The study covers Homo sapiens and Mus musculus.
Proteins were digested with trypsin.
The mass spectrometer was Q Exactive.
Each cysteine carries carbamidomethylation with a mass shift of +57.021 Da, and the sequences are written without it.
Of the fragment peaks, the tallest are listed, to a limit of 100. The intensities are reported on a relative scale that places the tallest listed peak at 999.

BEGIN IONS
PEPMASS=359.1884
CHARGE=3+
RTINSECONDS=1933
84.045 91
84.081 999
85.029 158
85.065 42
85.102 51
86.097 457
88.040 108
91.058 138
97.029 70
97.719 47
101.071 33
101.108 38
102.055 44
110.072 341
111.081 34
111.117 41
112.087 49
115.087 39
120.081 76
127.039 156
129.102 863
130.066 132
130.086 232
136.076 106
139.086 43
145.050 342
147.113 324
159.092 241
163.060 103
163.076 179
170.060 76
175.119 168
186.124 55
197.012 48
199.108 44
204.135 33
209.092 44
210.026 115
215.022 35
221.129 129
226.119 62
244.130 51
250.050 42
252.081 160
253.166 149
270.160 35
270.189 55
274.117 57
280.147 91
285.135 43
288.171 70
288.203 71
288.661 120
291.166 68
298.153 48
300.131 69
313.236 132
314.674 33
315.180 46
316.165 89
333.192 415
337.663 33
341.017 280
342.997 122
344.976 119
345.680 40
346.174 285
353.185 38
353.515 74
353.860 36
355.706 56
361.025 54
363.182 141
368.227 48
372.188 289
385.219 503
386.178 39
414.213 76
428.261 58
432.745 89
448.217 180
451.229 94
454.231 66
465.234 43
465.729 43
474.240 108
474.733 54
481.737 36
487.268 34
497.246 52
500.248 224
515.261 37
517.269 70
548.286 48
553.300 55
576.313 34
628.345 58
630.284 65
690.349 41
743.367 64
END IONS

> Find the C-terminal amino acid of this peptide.
Lysine, K.

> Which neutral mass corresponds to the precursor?
1074.543 Da, i.e. (m/z − 1.00728) × 3.

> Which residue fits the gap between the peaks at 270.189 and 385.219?
A gap of 115.030 fits aspartate (D), residue mass 115.027.

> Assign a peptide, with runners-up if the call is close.
IRDDKDWK
Probability correct: 0.99
Alternatives: none

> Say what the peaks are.
* 84.081 = immonium K-NH3
* 86.097 = immonium L/I
* 88.040 = immonium D
* 101.108 = immonium K
* 112.087 = immonium R-NH3
* 129.102 = y(1)-H2O
* 130.086 = y(1)-NH3
* 147.113 = y(1)
* 159.092 = immonium W
* 253.166 = b(2)-NH3
* 270.189 = b(2)
* 280.147 = y(4)-NH3(2+)
* 288.661 = y(4)(2+)
* 314.674 = b(5)(2+)
* 315.180 = y(2)-H2O
* 316.165 = y(2)-NH3
* 333.192 = y(2)
* 337.663 = y(5)-NH3(2+)
* 346.174 = y(5)(2+)
* 353.185 = prec-H2O(3+)
* 353.515 = prec-NH3(3+)
* 363.182 = b(6)-H2O(2+)
* 372.188 = b(6)(2+)
* 385.219 = b(3)
* 448.217 = y(3)
* 481.737 = y(7)(2+)
* 500.248 = b(4)
* 515.261 = int. RDDK
* 576.313 = y(4)
* 628.345 = b(5)
* 743.367 = b(6)

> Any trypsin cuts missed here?
2 found, after R2 and K5.

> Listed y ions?
y1, y2, y3, y4, y5 and y7.